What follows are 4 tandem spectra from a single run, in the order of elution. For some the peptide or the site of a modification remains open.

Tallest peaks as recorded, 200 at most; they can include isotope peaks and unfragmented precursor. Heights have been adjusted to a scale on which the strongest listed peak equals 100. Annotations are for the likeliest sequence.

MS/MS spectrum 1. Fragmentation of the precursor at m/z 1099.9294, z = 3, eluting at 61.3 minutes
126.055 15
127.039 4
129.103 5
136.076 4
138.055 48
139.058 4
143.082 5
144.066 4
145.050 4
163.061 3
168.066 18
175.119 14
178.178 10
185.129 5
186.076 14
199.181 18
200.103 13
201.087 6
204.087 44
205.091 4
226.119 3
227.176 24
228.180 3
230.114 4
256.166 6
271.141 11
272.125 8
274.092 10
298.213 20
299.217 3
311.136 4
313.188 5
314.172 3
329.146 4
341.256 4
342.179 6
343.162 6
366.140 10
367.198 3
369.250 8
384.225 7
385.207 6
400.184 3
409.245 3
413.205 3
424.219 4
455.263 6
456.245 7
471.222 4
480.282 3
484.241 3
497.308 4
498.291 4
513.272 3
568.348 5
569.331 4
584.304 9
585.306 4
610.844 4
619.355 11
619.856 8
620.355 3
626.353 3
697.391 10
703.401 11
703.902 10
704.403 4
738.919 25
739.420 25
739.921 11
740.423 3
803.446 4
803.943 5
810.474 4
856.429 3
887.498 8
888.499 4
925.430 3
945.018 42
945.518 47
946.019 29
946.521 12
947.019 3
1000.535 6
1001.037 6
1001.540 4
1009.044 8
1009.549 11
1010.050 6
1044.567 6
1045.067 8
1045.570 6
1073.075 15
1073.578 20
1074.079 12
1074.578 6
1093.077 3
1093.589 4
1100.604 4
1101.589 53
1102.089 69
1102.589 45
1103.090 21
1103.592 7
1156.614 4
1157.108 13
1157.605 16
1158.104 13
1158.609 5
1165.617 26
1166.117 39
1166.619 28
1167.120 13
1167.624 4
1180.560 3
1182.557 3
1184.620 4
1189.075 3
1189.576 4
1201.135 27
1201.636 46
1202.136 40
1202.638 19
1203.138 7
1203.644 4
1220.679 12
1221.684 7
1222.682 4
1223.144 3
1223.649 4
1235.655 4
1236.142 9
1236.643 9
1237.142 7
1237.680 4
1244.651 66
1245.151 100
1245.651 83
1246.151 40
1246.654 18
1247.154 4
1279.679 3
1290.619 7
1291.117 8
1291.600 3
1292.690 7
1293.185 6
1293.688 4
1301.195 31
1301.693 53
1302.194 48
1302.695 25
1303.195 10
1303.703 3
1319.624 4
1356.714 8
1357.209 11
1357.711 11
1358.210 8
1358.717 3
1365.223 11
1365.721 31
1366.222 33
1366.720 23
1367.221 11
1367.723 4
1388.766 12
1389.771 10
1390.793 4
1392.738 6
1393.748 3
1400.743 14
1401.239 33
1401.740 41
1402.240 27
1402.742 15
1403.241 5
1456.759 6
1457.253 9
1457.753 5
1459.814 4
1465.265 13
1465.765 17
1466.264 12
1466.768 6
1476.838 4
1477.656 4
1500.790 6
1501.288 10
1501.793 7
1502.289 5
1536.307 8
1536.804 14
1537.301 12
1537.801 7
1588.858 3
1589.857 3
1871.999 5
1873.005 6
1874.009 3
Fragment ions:
mz,ion
175.119,y1 +R
887.498,y8
619.355,y11(2+) +PPR
703.401,y13(2+) +PA
1476.838,y14 +A
738.919,y14(2+)
803.446,y15(2+) +E
945.018,y18(2+) +PSV
1009.044,y19(2+) +Q
1044.567,y20(2+) +A
1073.075,y21(2+) +G
1101.589,y22(2+) +G
1165.617,y23(2+) +Q
1201.135,y24(2+) +A
1244.651,y25(2+) +S
1301.195,y26(2+) +L
1365.721,y27(2+) +Q(+0.98)
1401.239,y28(2+) +A
1465.265,y29(2+) +Q
1500.790,y30(2+) +A
1536.307,y31(2+) +A
227.176,b2 +IL
298.213,b3 +A
369.250,b4 +A
497.308,b5 +Q
568.348,b6 +A
697.391,b7 +Q(+0.98)
810.474,b8 +L
1220.679,y11-NH3
610.844,y11-NH3(2+)
1388.766,y13-NH3
1459.814,y14-NH3
1588.858,y15-NH3
1871.999,y18-NH3
1000.535,y19-NH3(2+)
1093.077,y22-NH3(2+)
1156.614,y23-H2O(2+)
1157.108,y23-NH3(2+)
1235.655,y25-H2O(2+)
1236.142,y25-NH3(2+)
1292.690,y26-NH3(2+)
1356.714,y27-H2O(2+)
1456.759,y29-NH3(2+)
480.282,b5-NH3
199.181,a2
341.256,a4
143.082,internal AA
185.129,internal LA
200.103,internal AQ
201.087,internal AQ(+0.98)
226.119,internal QP
230.114,internal TQ
256.166,internal LAA
271.141,internal AAQ
314.172,internal AQ(+0.98)L
329.146,internal QAQ(+0.98)
342.179,internal AAQA
384.225,internal LAAQ
400.184,internal AQAQ(+0.98)
413.205,internal PSVE
484.241,internal PSVEA
620.355,internal PPRPTA
228.180,b2 isotope
299.217,b3 isotope
619.856,y11(2+) isotope
703.902,y13(2+) isotope
704.403,y13(2+) 2nd isotope
739.420,y14(2+) isotope
739.921,y14(2+) 2nd isotope
740.423,y14(2+) 3rd isotope
803.943,y15(2+) isotope
888.499,y8 isotope
945.518,y18(2+) isotope
946.019,y18(2+) 2nd isotope
946.521,y18(2+) 3rd isotope
1001.037,y19-NH3(2+) isotope
1001.540,y19-NH3(2+) 2nd isotope
1009.549,y19(2+) isotope
1010.050,y19(2+) 2nd isotope
1045.067,y20(2+) isotope
1045.570,y20(2+) 2nd isotope
1073.578,y21(2+) isotope
1074.079,y21(2+) 2nd isotope
1074.578,y21(2+) 3rd isotope
1102.089,y22(2+) isotope
1102.589,y22(2+) 2nd isotope
1103.090,y22(2+) 3rd isotope
1157.605,y23-NH3(2+) isotope
1158.104,y23-NH3(2+) 2nd isotope
1158.609,y23-NH3(2+) 3rd isotope
1166.117,y23(2+) isotope
1166.619,y23(2+) 2nd isotope
1167.120,y23(2+) 3rd isotope
1201.636,y24(2+) isotope
1202.136,y24(2+) 2nd isotope
1202.638,y24(2+) 3rd isotope
1221.684,y11-NH3 isotope
1222.682,y11-NH3 2nd isotope
1236.643,y25-NH3(2+) isotope
1237.142,y25-NH3(2+) 2nd isotope
1245.151,y25(2+) isotope
1245.651,y25(2+) 2nd isotope
1246.151,y25(2+) 3rd isotope
1293.185,y26-NH3(2+) isotope
1293.688,y26-NH3(2+) 2nd isotope
1301.693,y26(2+) isotope
1302.194,y26(2+) 2nd isotope
1302.695,y26(2+) 3rd isotope
1357.209,y27-H2O(2+) isotope
1357.711,y27-H2O(2+) 2nd isotope
1358.210,y27-H2O(2+) 3rd isotope
1366.222,y27(2+) isotope
1366.720,y27(2+) 2nd isotope
1367.221,y27(2+) 3rd isotope
1389.771,y13-NH3 isotope
1401.740,y28(2+) isotope
1402.240,y28(2+) 2nd isotope
1402.742,y28(2+) 3rd isotope
1457.253,y29-NH3(2+) isotope
1457.753,y29-NH3(2+) 2nd isotope
1465.765,y29(2+) isotope
1466.264,y29(2+) 2nd isotope
1466.768,y29(2+) 3rd isotope
1501.288,y30(2+) isotope
1501.793,y30(2+) 2nd isotope
1502.289,y30(2+) 3rd isotope
1536.804,y31(2+) isotope
1537.301,y31(2+) 2nd isotope
1537.801,y31(2+) 3rd isotope
1589.857,y15-NH3 isotope
1873.005,y18-NH3 isotope
1874.009,y18-NH3 2nd isotope
Likeliest peptide: ILAAQAQ(+0.98)LSAQGGAQPSVEAPAPPRPTATQLTR (50%) / ILAAQ(+0.98)AQLSAQGGAQPSVEAPAPPRPTATQLTR (45%)
Protein match: Mitochondrial glutamate carrier 1 (Slc25a22, Q9D6M3)
Protein's organism: Mus musculus

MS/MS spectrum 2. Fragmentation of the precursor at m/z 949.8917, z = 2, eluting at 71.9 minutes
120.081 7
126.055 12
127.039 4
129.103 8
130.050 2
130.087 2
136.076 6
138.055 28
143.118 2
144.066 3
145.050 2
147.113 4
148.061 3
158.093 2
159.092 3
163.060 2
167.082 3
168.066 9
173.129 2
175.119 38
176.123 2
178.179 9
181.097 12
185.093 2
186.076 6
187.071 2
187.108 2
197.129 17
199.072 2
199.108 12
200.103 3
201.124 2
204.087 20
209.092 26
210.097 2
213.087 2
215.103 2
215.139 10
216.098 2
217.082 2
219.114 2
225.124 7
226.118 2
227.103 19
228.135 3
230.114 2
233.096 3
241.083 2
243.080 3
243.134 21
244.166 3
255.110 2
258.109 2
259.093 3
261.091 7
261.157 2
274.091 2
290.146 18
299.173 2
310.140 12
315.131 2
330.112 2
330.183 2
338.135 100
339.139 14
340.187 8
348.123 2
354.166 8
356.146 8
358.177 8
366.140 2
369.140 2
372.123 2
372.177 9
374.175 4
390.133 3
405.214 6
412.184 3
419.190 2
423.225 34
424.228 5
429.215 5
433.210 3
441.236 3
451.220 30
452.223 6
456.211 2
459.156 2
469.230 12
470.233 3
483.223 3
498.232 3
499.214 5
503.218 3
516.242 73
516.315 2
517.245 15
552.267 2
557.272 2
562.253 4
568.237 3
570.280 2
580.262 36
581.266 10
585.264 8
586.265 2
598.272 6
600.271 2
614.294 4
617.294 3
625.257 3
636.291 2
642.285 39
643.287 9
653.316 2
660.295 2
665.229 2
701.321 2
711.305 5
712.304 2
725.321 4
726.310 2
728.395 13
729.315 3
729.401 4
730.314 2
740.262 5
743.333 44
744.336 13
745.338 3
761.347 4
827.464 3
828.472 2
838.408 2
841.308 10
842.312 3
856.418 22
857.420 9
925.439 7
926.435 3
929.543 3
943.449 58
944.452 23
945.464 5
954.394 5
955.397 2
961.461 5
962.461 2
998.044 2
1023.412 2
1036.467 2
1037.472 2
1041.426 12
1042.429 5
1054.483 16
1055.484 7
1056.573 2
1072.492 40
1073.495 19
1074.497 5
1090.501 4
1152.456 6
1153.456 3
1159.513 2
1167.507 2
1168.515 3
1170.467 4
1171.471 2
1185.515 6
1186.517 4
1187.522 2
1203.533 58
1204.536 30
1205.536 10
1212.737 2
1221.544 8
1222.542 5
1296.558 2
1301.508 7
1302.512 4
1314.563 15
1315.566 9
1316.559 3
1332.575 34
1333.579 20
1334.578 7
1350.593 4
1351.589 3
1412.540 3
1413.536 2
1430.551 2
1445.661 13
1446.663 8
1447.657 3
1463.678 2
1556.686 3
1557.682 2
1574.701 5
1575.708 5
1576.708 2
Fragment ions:
mz,ion
175.119,y1 +R
290.146,y2 +D
419.190,y3 +E
516.242,y4 +P
740.262,y6 +GS(+79.97)
841.308,y7 +T
954.394,y8 +L
1041.426,y9 +S
1170.467,y10 +E
1301.508,y11 +M
1430.551,y12 +E
227.103,b2 +EP
356.146,b3 +E
469.230,b4 +L
598.272,b5 +E
729.315,b6 +M
1159.513,b10
158.093,y1-NH3
498.232,y4-H2O
499.214,y4-NH3
585.264,y5-H3PO4
665.229,y5-H2O
642.285,y6-H3PO4
743.333,y7-H3PO4
856.418,y8-H3PO4
943.449,y9-H3PO4
1023.412,y9-H2O
1072.492,y10-H3PO4
1152.456,y10-H2O
1203.533,y11-H3PO4
1332.575,y12-H3PO4
1412.540,y12-H2O
1445.661,y13-H3PO4
1574.701,y14-H3PO4
209.092,b2-H2O
338.135,b3-H2O
451.220,b4-H2O
580.262,b5-H2O
711.305,b6-H2O
199.108,a2
441.236,a4
570.280,a5
701.321,a6
173.129,internal SL-CO
197.129,internal LT-H2O
199.072,internal ES-H2O
201.124,internal SL
215.139,internal LT
217.082,internal ES
225.124,internal EL-H2O
233.096,internal EM-CO
243.080,internal EM-H2O
243.134,internal EL
261.091,internal EM
330.112,internal MES-H2O
340.187,internal PEL
348.123,internal MES
354.166,internal ELE-H2O
372.123,internal EME-H2O
372.177,internal ELE
374.175,internal LEM
390.133,internal EME
503.218,internal ELEM
600.271,internal PELEM
176.123,y1 isotope
210.097,b2-H2O isotope
339.139,b3-H2O isotope
452.223,b4-H2O isotope
470.233,b4 isotope
517.245,y4 isotope
581.266,b5-H2O isotope
586.265,y5-H3PO4 isotope
643.287,y6-H3PO4 isotope
712.304,b6-H2O isotope
730.314,b6 isotope
744.336,y7-H3PO4 isotope
745.338,y7-H3PO4 2nd isotope
842.312,y7 isotope
857.420,y8-H3PO4 isotope
944.452,y9-H3PO4 isotope
945.464,y9-H3PO4 2nd isotope
955.397,y8 isotope
1042.429,y9 isotope
1073.495,y10-H3PO4 isotope
1074.497,y10-H3PO4 2nd isotope
1153.456,y10-H2O isotope
1171.471,y10 isotope
1204.536,y11-H3PO4 isotope
1205.536,y11-H3PO4 2nd isotope
1302.512,y11 isotope
1333.579,y12-H3PO4 isotope
1334.578,y12-H3PO4 2nd isotope
1413.536,y12-H2O isotope
1446.663,y13-H3PO4 isotope
1447.657,y13-H3PO4 2nd isotope
1575.708,y14-H3PO4 isotope
1576.708,y14-H3PO4 2nd isotope
Likeliest peptide: EPELEMESLTGS(+79.97)PEDR (99%)
PTMs: phosphorylation on S12
Share of listed intensity explained: 71%
Backbone bonds with an ion: 13 of 15

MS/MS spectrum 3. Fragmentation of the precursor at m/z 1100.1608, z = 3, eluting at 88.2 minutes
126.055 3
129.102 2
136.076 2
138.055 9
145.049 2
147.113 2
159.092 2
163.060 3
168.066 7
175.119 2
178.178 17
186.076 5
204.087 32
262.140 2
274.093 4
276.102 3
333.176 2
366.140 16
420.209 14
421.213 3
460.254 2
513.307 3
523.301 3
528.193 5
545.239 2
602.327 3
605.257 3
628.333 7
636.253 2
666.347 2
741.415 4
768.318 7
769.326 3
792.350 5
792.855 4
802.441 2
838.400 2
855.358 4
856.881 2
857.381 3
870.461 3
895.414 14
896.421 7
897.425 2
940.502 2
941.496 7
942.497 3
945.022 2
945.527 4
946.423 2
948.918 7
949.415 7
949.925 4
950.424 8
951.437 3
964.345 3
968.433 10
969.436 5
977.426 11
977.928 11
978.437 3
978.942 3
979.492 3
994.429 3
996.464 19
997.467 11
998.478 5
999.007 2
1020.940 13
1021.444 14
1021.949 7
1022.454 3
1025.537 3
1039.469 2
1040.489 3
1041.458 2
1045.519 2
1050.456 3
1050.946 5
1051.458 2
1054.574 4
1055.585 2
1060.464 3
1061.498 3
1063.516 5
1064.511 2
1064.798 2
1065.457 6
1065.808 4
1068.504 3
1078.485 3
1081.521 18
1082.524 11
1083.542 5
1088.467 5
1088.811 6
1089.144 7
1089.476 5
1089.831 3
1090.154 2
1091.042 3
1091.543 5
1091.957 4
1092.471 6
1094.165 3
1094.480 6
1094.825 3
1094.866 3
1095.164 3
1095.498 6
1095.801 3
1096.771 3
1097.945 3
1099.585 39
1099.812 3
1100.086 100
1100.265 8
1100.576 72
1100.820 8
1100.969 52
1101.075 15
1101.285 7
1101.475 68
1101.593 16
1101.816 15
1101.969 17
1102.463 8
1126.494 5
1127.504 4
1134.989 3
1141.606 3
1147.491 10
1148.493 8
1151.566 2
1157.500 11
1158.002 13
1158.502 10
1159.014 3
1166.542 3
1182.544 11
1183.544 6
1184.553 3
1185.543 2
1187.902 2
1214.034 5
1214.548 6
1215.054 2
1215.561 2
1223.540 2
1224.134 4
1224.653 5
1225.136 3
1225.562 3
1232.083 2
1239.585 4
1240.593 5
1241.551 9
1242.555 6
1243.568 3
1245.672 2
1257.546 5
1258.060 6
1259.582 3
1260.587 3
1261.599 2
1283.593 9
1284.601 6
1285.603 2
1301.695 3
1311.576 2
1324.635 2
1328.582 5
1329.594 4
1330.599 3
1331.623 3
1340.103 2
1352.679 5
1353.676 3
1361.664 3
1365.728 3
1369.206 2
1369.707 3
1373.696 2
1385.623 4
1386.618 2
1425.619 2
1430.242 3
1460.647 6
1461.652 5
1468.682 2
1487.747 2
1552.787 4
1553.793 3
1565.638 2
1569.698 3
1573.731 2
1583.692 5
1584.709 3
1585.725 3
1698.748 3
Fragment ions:
mz,ion
147.113,y1 +K
262.140,y2 +D
605.257,b6
768.318,b7 +Y
855.358,b8 +S
968.433,b9 +L
1081.521,b10 +L
1241.551,b11 +C(+57.02)
1328.582,b12 +S
1385.623,b13 +G
1569.698,b15 +PS
1698.748,b16 +E
129.102,y1-H2O
994.429,y10-H2O
950.424,b9-H2O
1063.516,b10-H2O
1223.540,b11-H2O
136.076,imm(Y)
159.092,imm(W)
769.326,b7 isotope
969.436,b9 isotope
1064.511,b10-H2O isotope
1082.524,b10 isotope
1242.555,b11 isotope
1243.568,b11 2nd isotope
1329.594,b12 isotope
1330.599,b12 2nd isotope
1386.618,b13 isotope
Likeliest peptide: VFDAGDYSLLC(+57.02)SGPSENGQTWTGGDFVSSDK with an M+2 precursor (50%) / VFDAGDYSLLC(+57.02)SGPSEN(+0.98)GQTWTGGDFVSSDK with an M+1 precursor (20%)

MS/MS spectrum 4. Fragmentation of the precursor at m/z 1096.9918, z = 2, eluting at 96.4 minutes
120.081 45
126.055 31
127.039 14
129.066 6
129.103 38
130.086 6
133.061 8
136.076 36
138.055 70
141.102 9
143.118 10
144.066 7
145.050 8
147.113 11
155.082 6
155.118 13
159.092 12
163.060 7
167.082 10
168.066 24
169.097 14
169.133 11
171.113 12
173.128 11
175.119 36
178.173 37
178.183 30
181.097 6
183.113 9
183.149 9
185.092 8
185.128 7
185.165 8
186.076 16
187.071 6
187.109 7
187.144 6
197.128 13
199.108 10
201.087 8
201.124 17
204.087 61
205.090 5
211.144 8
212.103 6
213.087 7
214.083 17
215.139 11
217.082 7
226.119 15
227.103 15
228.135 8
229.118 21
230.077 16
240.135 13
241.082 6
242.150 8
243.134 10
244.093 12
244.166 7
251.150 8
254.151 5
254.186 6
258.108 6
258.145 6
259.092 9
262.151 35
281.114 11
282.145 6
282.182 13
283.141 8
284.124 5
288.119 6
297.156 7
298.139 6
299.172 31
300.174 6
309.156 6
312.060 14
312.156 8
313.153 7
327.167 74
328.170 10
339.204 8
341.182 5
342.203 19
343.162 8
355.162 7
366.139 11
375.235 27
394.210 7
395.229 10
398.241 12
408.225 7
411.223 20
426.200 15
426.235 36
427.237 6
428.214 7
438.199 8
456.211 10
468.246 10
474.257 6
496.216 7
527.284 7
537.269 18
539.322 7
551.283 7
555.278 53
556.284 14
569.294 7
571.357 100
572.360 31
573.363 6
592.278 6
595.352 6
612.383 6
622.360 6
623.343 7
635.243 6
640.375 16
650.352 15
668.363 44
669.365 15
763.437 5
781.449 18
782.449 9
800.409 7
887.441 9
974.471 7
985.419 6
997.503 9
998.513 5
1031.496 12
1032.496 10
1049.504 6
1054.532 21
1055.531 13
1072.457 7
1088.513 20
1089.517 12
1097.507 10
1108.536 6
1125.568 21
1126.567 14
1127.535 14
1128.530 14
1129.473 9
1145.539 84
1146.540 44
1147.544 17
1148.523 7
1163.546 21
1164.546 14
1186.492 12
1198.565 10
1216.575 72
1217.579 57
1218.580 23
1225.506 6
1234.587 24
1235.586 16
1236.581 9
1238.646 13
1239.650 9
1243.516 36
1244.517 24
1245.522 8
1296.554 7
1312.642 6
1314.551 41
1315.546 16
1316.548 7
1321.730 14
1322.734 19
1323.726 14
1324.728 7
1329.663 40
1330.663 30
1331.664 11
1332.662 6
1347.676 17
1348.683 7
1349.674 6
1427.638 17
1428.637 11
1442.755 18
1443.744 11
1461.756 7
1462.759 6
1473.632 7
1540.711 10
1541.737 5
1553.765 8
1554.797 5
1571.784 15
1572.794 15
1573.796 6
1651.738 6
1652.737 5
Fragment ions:
mz,ion
175.119,y1 +R
262.151,y2 +S
375.235,y3 +L
571.357,y5 +PV
985.419,y8 +SC(+57.02)S(+79.97)
1072.457,y9 +S
1129.473,y10 +G
1186.492,y11 +G
1243.516,y12 +G
1314.551,y13 +A
1427.638,y14 +L
1540.711,y15 +L
312.060,b3 +SGS(+79.97)
640.375,y6-H3PO4
800.409,y7-H3PO4
887.441,y8-H3PO4
974.471,y9-H3PO4
1031.496,y10-H3PO4
1088.513,y11-H3PO4
1145.539,y12-H3PO4
1225.506,y12-H2O
1216.575,y13-H3PO4
1296.554,y13-H2O
1329.663,y14-H3PO4
1442.755,y15-H3PO4
1571.784,y16-H3PO4
214.083,b3-H3PO4
327.167,b4-H3PO4
426.235,b5-H3PO4
555.278,b6-H3PO4
635.243,b6-H2O
668.363,b7-H3PO4
781.449,b8-H3PO4
129.066,internal AG
169.133,internal PV-CO
173.128,internal LS-CO
183.113,internal LS-H2O
185.128,internal LA
197.128,internal PV
201.124,internal LS
215.139,internal EL-CO
229.118,internal VE
242.150,internal LAG
243.134,internal EL
299.172,internal LAGG
342.203,internal IVE
300.174,internal LAGG isotope
328.170,b4-H3PO4 isotope
427.237,b5-H3PO4 isotope
556.284,b6-H3PO4 isotope
572.360,y5 isotope
573.363,y5 2nd isotope
669.365,b7-H3PO4 isotope
782.449,b8-H3PO4 isotope
1032.496,y10-H3PO4 isotope
1089.517,y11-H3PO4 isotope
1146.540,y12-H3PO4 isotope
1147.544,y12-H3PO4 2nd isotope
1217.579,y13-H3PO4 isotope
1218.580,y13-H3PO4 2nd isotope
1244.517,y12 isotope
1245.522,y12 2nd isotope
1315.546,y13 isotope
1316.548,y13 2nd isotope
1330.663,y14-H3PO4 isotope
1331.664,y14-H3PO4 2nd isotope
1332.662,y14-H3PO4 3rd isotope
1428.637,y14 isotope
1572.794,y16-H3PO4 isotope
1573.796,y16-H3PO4 2nd isotope
Likeliest peptide: SGS(+79.97)IVELLAGGGSSC(+57.02)S(+79.97)PVLSR (65%) / S(+79.97)GSIVELLAGGGSSC(+57.02)S(+79.97)PVLSR (25%)

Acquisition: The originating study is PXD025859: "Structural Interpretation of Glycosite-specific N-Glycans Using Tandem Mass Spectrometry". Experimental condition: organism: Mus musculus; material: brain; treatment: hexosaminidase. The protease here was trypsin. The mass spectrometer used was Orbitrap Fusion Lumos, with HCD as the fragmentation method.